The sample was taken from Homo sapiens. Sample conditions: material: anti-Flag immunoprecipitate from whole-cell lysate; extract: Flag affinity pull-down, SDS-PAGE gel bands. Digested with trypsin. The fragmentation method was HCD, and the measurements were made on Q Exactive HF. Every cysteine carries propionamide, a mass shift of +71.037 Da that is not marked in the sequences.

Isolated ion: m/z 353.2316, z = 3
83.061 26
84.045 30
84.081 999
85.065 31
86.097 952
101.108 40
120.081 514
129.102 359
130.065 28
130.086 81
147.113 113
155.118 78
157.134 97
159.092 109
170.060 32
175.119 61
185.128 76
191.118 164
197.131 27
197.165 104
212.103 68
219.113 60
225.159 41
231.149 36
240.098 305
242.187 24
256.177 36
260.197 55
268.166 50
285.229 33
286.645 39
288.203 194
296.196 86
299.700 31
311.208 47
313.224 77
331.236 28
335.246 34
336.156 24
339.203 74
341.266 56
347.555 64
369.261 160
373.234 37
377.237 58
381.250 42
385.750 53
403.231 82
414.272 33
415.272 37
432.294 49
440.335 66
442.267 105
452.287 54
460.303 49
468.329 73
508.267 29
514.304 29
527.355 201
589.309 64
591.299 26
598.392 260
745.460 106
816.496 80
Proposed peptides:
1. KIAFAIT[-18.0106]AIK - fairly confident, 90%
Theoretical neutral mass: 1056.6696 Da
Error: +3.2 ppm
Share of listed intensity explained: 69%
Bonds covered: 8 of 9
Source protein: Small ribosomal subunit protein uS13 (RPS18, P62269)
Taxon: Homo sapiens
Precursor neutral mass: 1056.673 Da
Residues whose order the peaks leave open: K1-I2
Fragment ions: imm. K-NH3 = 84.08, imm. L/I = 86.10, imm. F = 120.08, y1-H2O = 129.10, y6 = 598.39, y5 = 527.36, internal-AF-CO = 191.12, y1 = 147.11, y7 = 745.46, internal-IA-CO = 157.13, b3-NH3 = 296.20, internal-IAFA = 403.23, y1-NH3 = 130.09, y8 = 816.50, b3 = 313.22, internal-IA = 185.13, internal-AIT[-18.0106]A = 339.20, p-NH3+++ = 347.56, internal-AF = 219.11, y2 = 260.20, internal-AIT[-18.0106] = 268.17, internal-IT[-18.0106]AI = 381.25, b2-NH3 = 225.16, a1 = 101.11, y7++ = 373.23, y4 = 414.27, a3 = 285.23, y6++ = 299.70, b5-NH3 = 514.30, y3 = 331.24, b2 = 242.19